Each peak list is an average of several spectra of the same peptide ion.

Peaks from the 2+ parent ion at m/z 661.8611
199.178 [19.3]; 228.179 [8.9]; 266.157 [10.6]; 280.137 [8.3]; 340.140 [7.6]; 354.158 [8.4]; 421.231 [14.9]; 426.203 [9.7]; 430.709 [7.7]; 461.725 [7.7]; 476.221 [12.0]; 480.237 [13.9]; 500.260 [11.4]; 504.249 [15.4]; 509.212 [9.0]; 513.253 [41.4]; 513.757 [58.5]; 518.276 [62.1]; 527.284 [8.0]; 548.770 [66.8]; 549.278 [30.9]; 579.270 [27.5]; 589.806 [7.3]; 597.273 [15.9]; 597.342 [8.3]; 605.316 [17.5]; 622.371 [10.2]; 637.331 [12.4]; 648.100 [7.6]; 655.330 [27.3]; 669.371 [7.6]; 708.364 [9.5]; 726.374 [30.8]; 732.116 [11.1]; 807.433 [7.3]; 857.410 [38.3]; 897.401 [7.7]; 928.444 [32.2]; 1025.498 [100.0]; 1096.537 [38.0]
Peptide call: LLAPAMAHPHHK (high, 99%)
PTMs: none
Chemical formula: C60H95N19O13S
Monoisotopic mass: 1321.7077 Da
Bonds covered: 9 of 11
Stretches of unproven order: H10-K12
Ions assigned: 1025.498: y9; 548.770: y10^2; 518.276: y4; 513.253: y9^2; 857.410: y7; 1096.537: y10; 928.444: y8; 549.278: y10^2 13C; 726.374: y6; 655.330: y5; 199.178: a2; 605.316: y11^2; 421.231: y3; 500.260: y4-H2O; 266.157: y2-H2O; 597.342: b6; 340.140: internal MAH

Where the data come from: The analysed material came from Zea mays. Fragmentation used: CID.